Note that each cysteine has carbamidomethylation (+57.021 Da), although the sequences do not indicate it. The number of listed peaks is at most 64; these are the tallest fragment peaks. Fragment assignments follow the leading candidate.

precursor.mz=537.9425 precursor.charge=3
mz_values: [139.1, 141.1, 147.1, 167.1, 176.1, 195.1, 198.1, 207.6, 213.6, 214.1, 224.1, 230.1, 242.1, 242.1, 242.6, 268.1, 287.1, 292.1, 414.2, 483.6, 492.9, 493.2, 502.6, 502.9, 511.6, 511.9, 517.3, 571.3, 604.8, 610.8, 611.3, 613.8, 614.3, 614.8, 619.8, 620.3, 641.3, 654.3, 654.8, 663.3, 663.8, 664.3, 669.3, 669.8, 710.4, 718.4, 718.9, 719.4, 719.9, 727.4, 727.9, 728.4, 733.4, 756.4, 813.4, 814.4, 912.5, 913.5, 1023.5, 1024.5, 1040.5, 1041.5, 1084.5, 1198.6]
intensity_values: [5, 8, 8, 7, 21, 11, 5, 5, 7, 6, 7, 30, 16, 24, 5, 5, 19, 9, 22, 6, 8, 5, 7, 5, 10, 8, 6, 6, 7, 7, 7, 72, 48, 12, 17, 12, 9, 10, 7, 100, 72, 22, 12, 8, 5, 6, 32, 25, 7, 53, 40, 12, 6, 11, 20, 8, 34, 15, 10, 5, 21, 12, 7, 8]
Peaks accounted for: -
Possible identities: no reliable match
Precursor neutral mass: 1610.806 Da

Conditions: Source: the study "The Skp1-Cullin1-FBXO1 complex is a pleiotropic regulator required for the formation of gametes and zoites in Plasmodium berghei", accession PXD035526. Biological source: Plasmodium berghei anka. Recorded for this sample: strain: ANKA; extract: anti-HA co-immunoprecipitation. The fragment scans are low resolution (about ±0.5 m/z).